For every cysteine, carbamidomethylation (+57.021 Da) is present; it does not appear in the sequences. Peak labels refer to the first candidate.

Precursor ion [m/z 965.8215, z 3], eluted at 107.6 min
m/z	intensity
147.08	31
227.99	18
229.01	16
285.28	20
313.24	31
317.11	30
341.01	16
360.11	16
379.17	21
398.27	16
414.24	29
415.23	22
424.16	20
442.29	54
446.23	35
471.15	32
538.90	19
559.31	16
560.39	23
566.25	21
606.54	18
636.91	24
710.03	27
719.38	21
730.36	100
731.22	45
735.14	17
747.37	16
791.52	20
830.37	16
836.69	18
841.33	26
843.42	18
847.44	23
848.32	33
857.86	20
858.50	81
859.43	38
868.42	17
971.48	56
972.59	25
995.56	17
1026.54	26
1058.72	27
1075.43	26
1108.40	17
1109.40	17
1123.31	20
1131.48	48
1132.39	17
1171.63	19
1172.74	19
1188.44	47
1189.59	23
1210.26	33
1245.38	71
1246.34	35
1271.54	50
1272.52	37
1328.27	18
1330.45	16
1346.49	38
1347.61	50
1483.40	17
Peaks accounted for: y1 147.08, b3 227.99, y3 317.11, b4 341.01, a5 414.24, b5-H2O 424.16, b5 442.29, y4 446.23, y5 559.31, y10^2 566.25, b13-H2O^2 710.03, y7 730.36, y7 iso1 731.22, y8-NH3 841.33, y8 858.50, y8 iso1 859.43, y9 971.48, y9 iso1 972.59, b10 1075.43, y10 1131.48, y10 iso1 1132.39, b11 1188.44, b11 iso1 1189.59, y11 1245.38, y11 iso1 1246.34, b12-H2O 1271.54, b12-H2O iso1 1272.52, y12 1346.49
Top hit: LGGITPEEDYITFLTNCIQGNLEGLK
Probability correct: 99%
Alternative assignments: -
Formula: C128H203N31O43S
Calculated mass: 2894.4372 Da
Backbone bonds with an ion: 15 of 25
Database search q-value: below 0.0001
Source protein: Phosphoglucosamine mutase (glmM, D6GS12)
Protein's organism: Filifactor alocis
Observed mass: 2894.443 Da

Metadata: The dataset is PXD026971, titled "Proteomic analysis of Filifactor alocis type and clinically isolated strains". Species of origin: Filifactor alocis. Sample conditions: material: cells; medium: fastidious anaerobe agar; time: 3 days; extract: tryptic digest (PreOmics iST). enzyme=trypsin. These are HCD spectra acquired on Orbitrap Fusion. Fragment masses are of low resolution, good to about 0.5 m/z.